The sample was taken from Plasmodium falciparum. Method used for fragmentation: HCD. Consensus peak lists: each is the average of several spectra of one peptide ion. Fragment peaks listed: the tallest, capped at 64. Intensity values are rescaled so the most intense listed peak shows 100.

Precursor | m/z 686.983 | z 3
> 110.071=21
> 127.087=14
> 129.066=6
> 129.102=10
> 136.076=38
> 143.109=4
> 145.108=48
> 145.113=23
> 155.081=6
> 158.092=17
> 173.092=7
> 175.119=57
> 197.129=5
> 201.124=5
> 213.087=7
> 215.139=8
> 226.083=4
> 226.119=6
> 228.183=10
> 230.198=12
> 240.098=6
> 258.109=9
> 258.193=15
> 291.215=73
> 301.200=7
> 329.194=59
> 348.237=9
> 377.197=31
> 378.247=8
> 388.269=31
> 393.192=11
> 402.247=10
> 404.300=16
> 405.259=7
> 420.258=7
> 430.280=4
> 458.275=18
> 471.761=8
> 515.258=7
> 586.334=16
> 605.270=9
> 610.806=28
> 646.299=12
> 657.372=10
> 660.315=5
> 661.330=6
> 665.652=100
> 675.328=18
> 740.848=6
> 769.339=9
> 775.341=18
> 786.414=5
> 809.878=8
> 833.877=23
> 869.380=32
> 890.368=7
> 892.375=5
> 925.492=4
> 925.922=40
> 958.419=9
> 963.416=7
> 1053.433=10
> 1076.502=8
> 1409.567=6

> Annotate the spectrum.
136.076 = immonium Y, 145.108 = whole tag, 158.092 = y1-NH3, 175.119 = y1, 230.198 = a1, 258.109 = int ADA, 258.193 = b1, 329.194 = y3-CH4SO, 393.192 = y3, 430.280 = a3, 458.275 = b3, 471.761 = b7(2+), 515.258 = y5-CH4SO, 586.334 = b4, 610.806 = b9(2+), 646.299 = y6-CH4SO, 657.372 = b5, 665.652 = precursor-CH4SO(3+), 675.328 = b10(2+), 740.848 = b11(2+), 775.341 = y7-CH4SO, 786.414 = b6, 833.877 = b13(2+), 890.368 = y8-CH4SO, 892.375 = y15-H2O(2+), 925.492 = b7-NH3, 1053.433 = y9-CH4SO

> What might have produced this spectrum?
[+144.1021]-LAEQAERYDEMADAM[+15.9949]R, probability 0.85; else [+144.1021]-LAEQAERYDEM[+15.9949]ADAMR, probability 0.10

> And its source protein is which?
14-3-3 protein I (14-3-3I, C0H4V6), residues 20 to 35.

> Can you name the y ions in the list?
y1 and y3.